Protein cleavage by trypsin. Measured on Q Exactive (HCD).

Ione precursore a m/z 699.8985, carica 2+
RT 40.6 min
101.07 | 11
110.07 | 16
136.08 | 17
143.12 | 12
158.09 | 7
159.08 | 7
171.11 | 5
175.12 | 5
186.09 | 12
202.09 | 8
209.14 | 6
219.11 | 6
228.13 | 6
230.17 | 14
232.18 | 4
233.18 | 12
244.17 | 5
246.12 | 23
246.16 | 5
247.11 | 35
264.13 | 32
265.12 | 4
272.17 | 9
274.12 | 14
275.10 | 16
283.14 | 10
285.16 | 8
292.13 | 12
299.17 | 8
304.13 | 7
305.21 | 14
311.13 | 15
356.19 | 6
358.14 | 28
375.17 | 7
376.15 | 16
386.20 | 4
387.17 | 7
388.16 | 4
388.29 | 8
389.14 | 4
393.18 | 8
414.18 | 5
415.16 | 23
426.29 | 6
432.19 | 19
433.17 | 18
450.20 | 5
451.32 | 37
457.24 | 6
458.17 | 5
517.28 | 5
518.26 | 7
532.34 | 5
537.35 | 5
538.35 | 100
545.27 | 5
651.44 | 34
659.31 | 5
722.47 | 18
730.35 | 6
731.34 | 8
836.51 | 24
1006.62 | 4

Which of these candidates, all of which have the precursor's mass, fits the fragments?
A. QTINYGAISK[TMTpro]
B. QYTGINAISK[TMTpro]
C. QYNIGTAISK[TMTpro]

Option B. b and y ions matched in the spectrum: 5 for A, 9 for B and 5 for C.

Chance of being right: 99%
Annotation:
538.35,y2
451.32,y1
247.11,YT-H2O internal
651.44,y3
264.13,a2
836.51,y5
432.19,b4-H2O
433.17,b4-NH3
722.47,y4
136.08,imm. Y
376.15,b3-NH3
275.10,b2-NH3
305.21,whole tag
274.12,b2-H2O
292.13,b2
143.12,GI-CO internal
186.09,NA internal
101.07,a1
299.17,INA internal
393.18,b3
285.16,GIN internal
731.34,b7-NH3
375.17,b3-H2O
158.09,NA-CO internal
159.08,TG internal
356.19,GINA internal
228.13,IN internal
730.35,b7-H2O
545.27,b5-H2O
659.31,b6-H2O
171.11,GI internal
450.20,b4
265.12,YT internal
386.20,TGIN internal
1006.62,y7